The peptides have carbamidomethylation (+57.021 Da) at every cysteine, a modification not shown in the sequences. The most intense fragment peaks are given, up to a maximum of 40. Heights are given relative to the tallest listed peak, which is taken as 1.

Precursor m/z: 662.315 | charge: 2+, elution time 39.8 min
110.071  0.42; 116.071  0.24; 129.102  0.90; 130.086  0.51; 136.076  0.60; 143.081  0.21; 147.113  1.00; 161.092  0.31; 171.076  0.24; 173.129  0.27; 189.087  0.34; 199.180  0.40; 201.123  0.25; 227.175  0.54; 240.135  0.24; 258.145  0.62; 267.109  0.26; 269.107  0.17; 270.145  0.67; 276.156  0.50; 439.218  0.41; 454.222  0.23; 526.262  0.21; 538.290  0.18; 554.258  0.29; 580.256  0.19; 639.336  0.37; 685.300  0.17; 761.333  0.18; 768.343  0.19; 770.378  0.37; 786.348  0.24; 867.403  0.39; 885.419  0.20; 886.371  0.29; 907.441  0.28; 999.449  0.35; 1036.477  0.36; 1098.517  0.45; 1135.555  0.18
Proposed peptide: STVEHMTVYEK
Estimated probability: 99%
Elemental formula: C57H90N14O20S | Calculated mass: 1322.6177 Da | Share of listed intensity explained: 80% | Bonds covered: 9 of 10 | From protein: Glycerophosphocholine cholinephosphodiesterase ENPP6 (ENPP6, Q6UWR7) | Species: Homo sapiens | Order not fixed by the main ion series: S1-T2
Annotated peaks:
m/z 147.113: y1
m/z 276.156: y2
m/z 439.218: y3
m/z 538.290: y4
m/z 639.336: y5
m/z 770.378: y6
m/z 907.441: y7
m/z 454.222: y7++
m/z 1036.477: y8
m/z 1135.555: y9
m/z 189.087: b2
m/z 554.258: b5
m/z 685.300: b6
m/z 786.348: b7
m/z 885.419: b8
m/z 129.102: y1-H2O
m/z 130.086: y1-NH3
m/z 258.145: y2-H2O
m/z 171.076: b2-H2O
m/z 270.145: b3-H2O
m/z 768.343: b7-H2O
m/z 867.403: b8-H2O
m/z 580.256: b10-H2O++
m/z 161.092: a2
m/z 526.262: a5
m/z 173.129: TV-CO internal
m/z 201.123: TV internal
m/z 267.109: EH internal
m/z 269.107: HM internal
m/z 110.071: Imm-H
m/z 136.076: Imm-Y

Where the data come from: Sample: Homo sapiens. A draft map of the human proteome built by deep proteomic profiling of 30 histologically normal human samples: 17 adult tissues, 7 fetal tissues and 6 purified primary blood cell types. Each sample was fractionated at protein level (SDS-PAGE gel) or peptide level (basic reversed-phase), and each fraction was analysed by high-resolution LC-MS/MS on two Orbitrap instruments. The sample: clinical group: histologically normal; time: adult; material: frontal cortex; extract: basic reversed-phase peptide fractionation; method: basic reversed-phase fractionation, LTQ Orbitrap Elite; fraction: 04. Note that fragmentation was by HCD.